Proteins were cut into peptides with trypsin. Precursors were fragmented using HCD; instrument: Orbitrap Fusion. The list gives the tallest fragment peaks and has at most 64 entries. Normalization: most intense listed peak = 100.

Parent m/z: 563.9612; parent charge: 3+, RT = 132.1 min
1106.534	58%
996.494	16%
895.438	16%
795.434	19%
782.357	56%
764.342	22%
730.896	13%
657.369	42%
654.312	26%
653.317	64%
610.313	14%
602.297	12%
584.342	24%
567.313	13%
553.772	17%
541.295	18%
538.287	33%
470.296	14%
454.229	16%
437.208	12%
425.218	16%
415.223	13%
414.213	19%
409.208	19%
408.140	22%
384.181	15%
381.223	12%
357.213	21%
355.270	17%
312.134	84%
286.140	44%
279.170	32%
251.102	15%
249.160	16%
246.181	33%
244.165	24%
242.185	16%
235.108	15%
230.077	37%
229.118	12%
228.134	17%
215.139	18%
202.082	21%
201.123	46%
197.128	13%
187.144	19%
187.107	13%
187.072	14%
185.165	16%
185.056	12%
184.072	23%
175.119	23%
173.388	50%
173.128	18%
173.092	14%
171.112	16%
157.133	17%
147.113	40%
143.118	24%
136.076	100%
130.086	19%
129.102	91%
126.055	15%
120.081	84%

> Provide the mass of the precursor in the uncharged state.
1688.862 Da, found by subtracting 1.00728 from the m/z and multiplying the difference by 3.

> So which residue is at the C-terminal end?
Lysine, symbol K.

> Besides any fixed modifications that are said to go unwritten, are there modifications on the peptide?
Negative.

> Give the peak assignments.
{"y1 +K": 147.113, "y2 +V": 246.181, "y4 +YE": 538.287, "y5 +D": 653.317, "y6 +E": 782.357, "y7 +L": 895.438, "y9 +PN": 1106.534, "y9²⁺": 553.772, "y10²⁺ +L": 610.313, "y12²⁺ +LK": 730.896, "b2 +ND": 230.077, "b5 +LKL": 584.342, "b7 +PN": 795.434, "y1-H2O": 129.102, "y1-NH3": 130.086, "y3-H2O": 357.213, "y6-H2O": 764.342, "b4-NH3": 454.229, "b5-NH3": 567.313, "a2": 202.082, "internal LKL": 355.270, "internal EDY": 408.140, "internal DLKL": 470.296, "immonium Y": 136.076}

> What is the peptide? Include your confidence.
NDLKLPNLEDYEVK [0.99]

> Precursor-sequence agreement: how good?
Error in ppm: -0.2 (calculated m/z 563.9613).

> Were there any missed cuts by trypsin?
No cut occurred after K4, so the count is 1.

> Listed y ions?
y1, y2, y4, y5, y6, y7, y9, y10 and y12.

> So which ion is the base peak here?
m/z 136.076 is immonium Y: the immonium ion of tyrosine.